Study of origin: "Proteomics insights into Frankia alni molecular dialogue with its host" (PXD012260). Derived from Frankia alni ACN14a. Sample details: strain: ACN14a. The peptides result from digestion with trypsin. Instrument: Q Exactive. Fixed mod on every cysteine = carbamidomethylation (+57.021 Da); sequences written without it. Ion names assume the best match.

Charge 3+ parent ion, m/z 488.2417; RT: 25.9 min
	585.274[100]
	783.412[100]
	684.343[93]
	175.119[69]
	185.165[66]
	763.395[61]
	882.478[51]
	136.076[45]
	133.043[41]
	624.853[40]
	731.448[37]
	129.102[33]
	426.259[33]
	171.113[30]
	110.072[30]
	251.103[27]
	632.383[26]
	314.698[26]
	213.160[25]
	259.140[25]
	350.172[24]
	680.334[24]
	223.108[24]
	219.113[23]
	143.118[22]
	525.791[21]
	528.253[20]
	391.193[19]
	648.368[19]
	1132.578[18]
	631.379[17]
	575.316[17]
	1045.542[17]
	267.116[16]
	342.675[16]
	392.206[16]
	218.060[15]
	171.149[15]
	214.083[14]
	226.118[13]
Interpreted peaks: 175.119 y1, 391.193 y3, 528.253 y4, 585.274 y5, 684.343 y6, 342.675 y6(2+), 783.412 y7, 392.206 y7(2+), 882.478 y8, 1045.542 y9, 1132.578 y10, 171.113 b2, 143.118 a2, 218.060 int. GC, 223.108 int. SY-CO, 251.103 int. SY, 350.172 int. SYV, 110.072 H immonium, 133.043 C(cam) immonium, 136.076 Y immonium
Suggested sequence: LGCSYVVVGHSER, 99%
Molecular formula: C62H99N19O20S
Theoretical neutral mass: 1461.7034 Da
Precursor mass error: -0.1 ppm
Explained intensity: 58%
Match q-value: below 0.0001
Source protein: Triosephosphate isomerase (tpiA, Q0RH07)
Taxon: Frankia alni
Neutral mass: 1461.703 Da